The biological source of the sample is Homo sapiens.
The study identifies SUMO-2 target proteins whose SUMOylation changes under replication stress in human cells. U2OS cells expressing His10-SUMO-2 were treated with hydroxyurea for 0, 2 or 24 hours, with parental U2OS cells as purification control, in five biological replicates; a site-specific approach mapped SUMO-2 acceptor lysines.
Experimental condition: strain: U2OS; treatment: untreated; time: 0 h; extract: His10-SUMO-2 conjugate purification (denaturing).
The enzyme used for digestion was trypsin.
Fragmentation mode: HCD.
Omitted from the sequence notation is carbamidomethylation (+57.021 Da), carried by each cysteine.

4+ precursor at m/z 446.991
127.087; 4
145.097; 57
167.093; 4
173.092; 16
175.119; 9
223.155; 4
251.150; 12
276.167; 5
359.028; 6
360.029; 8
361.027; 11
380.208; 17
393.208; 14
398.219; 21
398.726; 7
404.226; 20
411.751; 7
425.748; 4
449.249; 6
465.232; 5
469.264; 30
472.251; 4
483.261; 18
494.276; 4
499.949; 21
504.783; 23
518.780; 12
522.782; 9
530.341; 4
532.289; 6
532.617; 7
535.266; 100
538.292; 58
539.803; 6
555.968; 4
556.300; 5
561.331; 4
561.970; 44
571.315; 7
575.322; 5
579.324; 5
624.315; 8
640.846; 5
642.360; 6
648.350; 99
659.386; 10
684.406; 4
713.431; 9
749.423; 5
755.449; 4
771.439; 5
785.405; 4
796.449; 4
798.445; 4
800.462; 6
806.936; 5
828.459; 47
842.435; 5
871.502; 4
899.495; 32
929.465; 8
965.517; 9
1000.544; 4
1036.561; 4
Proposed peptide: TADSLRVLSGHLMQTR - 0.99
Modified residues: none | Molecular formula: C74H129N25O24S | Theoretical neutral mass: 1783.9363 Da | Share of listed intensity explained: 57% | Cleavages seen: 12 of 15 | Source protein: Zinc finger CCCH domain-containing protein 14 (ZC3H14, Q6PJT7) | Protein positions: 490-505 | Residues whose order the peaks leave open: S4-R6, V7-L8
Matched peaks: y1 175.119 | y2 276.167 | y3 404.226 | y4 535.266 | y5 648.350 | y6 785.405 | y6(2+) 393.208 | y7 842.435 | y8 929.465 | y8(2+) 465.232 | y10(2+) 571.315 | y13(2+) 749.423 | y13(3+) 499.949 | y14(2+) 806.936 | y14(3+) 538.292 | y15(3+) 561.970 | b2 173.092 | b10 1000.544 | y11-NH3(2+) 640.846 | a2 145.097 | internal HL-CO 223.155 | internal HL 251.150 | internal DSLR 472.251